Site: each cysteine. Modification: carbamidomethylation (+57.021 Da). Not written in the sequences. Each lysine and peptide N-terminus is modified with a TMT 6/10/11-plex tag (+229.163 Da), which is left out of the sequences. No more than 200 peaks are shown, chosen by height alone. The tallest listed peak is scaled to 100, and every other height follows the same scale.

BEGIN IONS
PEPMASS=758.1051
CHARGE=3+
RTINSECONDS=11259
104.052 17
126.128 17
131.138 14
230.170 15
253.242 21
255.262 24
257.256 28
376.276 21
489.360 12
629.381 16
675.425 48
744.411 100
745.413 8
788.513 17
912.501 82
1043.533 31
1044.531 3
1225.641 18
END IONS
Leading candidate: ITNADPAMVTIQLGELK
Confidence in the match: 99%
Chemical formula: C95[13C]8H176N22[15N]2O30S
Error: +0.9 ppm
Share of listed intensity explained: 85%
Bonds covered: 8 of 16
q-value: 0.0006
Species: Mytilus galloprovincialis
Order not fixed by the main ion series: I1-A4, P6-A7, V9-Q12, G14-E15
Interpreted peaks: 104.052 [imm M], 126.128 [reporter ion], 131.138 [reporter ion], 230.170 [intact tag], 376.276 [y1], 489.360 [y2], 629.381 [b4], 675.425 [y4], 744.411 [b5], 745.413 [b5+i], 788.513 [y5], 912.501 [b7], 1043.533 [b8], 1044.531 [b8+i], 1225.641 [b10-H2O]

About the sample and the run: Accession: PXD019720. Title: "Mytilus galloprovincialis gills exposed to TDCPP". The sample derives from Mytilus galloprovincialis. Experimental condition: run type: fraction series; material: gills; mixed conditions: control, solvent control (acetone) and TDCPP 10 µg/L at 7 and 28 days; extract: high pH reversed-phase peptide fraction; fraction: fraction 6. The peptides come from proteins digested with trypsin. Spectra from LTQ Orbitrap Elite.